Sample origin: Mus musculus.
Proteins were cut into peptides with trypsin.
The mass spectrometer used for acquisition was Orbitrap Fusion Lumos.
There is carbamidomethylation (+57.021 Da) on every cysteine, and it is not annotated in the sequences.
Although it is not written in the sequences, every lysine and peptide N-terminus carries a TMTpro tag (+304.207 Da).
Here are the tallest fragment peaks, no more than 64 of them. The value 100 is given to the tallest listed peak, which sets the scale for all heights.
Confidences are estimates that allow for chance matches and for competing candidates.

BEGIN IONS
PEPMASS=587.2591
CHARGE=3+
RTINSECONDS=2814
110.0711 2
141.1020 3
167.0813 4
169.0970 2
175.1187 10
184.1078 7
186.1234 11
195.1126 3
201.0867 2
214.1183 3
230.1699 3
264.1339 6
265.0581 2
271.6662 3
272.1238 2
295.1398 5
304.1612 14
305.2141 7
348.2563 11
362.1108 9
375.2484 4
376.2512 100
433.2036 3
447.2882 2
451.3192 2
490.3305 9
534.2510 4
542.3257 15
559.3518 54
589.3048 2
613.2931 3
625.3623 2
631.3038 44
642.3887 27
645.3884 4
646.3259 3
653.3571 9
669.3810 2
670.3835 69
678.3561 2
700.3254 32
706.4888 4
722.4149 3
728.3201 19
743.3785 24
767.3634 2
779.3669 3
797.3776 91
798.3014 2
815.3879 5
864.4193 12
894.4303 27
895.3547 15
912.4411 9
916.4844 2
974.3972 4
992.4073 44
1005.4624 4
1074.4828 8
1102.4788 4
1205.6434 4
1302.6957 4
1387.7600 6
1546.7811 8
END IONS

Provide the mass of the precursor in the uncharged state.
Result 1758.755 Da; calc: (m/z − 1.00728) × 3.

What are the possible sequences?
APS[Phospho]QPPS[Phospho]PTEER
Assignment confidence: secure, 99%

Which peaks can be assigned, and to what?
376.25 [b1], 797.38 [y7-H3PO4], 670.38 [b4-H3PO4], 631.30 [y5], 992.41 [y8], 700.33 [y6-H3PO4], 894.43 [y8-H3PO4], 895.35 [y7], 542.33 [b3-H3PO4], 304.16 [y2], 348.26 [a1], 175.12 [y1], 362.11 [internal-PPS[Phospho]], 305.21 [whole tag], 974.40 [y8-H2O], 534.25 [y4], 433.20 [y3], 613.29 [y5-H2O], 195.11 [internal-PP], 265.06 [internal-PS[Phospho]], 798.30 [y6]

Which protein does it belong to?
Gem-associated protein 5 (Gemin5, Q8BX17), residues 1408 to 1419.